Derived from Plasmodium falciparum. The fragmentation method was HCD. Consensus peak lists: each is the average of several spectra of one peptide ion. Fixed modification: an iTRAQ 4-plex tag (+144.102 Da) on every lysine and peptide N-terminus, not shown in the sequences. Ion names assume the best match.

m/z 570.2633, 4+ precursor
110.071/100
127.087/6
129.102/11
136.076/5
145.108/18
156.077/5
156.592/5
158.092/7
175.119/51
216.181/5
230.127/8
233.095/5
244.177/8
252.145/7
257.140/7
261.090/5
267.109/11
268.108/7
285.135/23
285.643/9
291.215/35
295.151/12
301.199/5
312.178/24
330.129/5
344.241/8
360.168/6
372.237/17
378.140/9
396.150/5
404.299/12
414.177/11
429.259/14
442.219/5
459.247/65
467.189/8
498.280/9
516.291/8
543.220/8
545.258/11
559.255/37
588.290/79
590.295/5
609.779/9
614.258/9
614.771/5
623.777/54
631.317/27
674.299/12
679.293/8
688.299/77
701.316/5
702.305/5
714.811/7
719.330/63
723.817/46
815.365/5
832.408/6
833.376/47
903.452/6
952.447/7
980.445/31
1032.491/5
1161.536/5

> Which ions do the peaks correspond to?
H immonium 110.07, intact tag 145.11, y2²⁺ 156.59, y1-NH3 158.09, y1 175.12, a1 216.18, y3²⁺ 230.13, internal ME-CO 233.10, b1 244.18, internal FH-CO 257.14, internal ME 261.09, internal HE 267.11, internal FH 285.14, y4-H2O²⁺ 285.64, y2-NH3 295.15, b2 301.20, y2 312.18, internal EEA 330.13, a3 344.24, y5²⁺ 360.17, b3 372.24, internal HEE-H2O 378.14, internal HEE 396.15, internal FHE 414.18, b4 429.26, y3-NH3 442.22, y3 459.25, internal HEEA 467.19, b5-H2O 498.28, b5 516.29, internal FHEE 543.22, b10²⁺ 559.26, y4 588.29, b11-H2O²⁺ 614.77, b11²⁺ 623.78, b6 631.32, b12-H2O²⁺ 679.29, b12²⁺ 688.30, y5-H2O 701.32, y5-NH3 702.31, b13-H2O²⁺ 714.81, y5 719.33, b13²⁺ 723.82, b8-H2O 815.37, y6 832.41, b8 833.38, y7 903.45, a9 952.45, b9 980.45, y8 1032.49, y9 1161.54

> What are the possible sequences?
VGAGSDSDFHEEAIMEFHR
Estimated probability: 99%

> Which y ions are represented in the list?
y1, y2, y3, y4, y5, y6, y7, y8 and y9.

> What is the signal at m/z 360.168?
m/z 360.168 is labelled y5²⁺, which refers to the last 5 residues (MEFHR), charge 2+.